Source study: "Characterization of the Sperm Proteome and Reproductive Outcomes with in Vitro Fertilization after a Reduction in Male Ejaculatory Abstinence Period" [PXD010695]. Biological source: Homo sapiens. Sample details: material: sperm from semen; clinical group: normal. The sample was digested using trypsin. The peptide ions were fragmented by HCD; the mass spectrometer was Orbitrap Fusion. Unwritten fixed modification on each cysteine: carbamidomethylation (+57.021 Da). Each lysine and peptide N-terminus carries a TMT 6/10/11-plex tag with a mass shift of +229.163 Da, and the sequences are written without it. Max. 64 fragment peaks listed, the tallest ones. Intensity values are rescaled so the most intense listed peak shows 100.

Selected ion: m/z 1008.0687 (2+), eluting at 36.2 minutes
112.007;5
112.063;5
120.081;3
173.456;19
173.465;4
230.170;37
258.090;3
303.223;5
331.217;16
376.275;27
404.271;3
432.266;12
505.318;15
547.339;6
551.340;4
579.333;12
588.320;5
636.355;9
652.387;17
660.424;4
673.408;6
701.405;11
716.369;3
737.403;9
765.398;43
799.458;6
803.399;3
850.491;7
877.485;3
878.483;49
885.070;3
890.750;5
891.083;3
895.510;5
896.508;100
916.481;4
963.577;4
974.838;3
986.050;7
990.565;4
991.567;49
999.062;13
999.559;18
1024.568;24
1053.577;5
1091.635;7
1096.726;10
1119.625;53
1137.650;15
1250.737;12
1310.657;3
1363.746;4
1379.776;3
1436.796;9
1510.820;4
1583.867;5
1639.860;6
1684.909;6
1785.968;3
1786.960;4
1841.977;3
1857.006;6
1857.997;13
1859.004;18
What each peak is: y(1) 376.28; y(2) 505.32; y(3) 652.39; y(4) 799.46; y(5) 896.51; y(6) 1024.57; y(7) 1137.65; y(8) 1250.74; y(9) 1379.78; y(10) 1436.80; y(11) 1583.87; y(12) 1684.91; b(1) 331.22; b(2) 432.27; b(3) 579.33; b(4) 636.36; b(5) 765.40; b(6) 878.48; b(7) 991.57; b(8) 1119.63; b(10) 1363.75; b(11) 1510.82; b(12) 1639.86; a(1) 303.22; a(2) 404.27; a(3) 551.34; a(5) 737.40; a(6) 850.49; a(7) 963.58; a(8) 1091.64; parent-18(2+) 999.06; parent-17(2+) 999.56; imm(F) 120.08; cleaved tag 230.17
ID: TTFGELIQPFFEK (high)
Modifications: only the fixed ones | Error: +2.3 ppm | Explained intensity: 78% | Cleavages seen: 12 of 12 | Observed mass: 2014.123 Da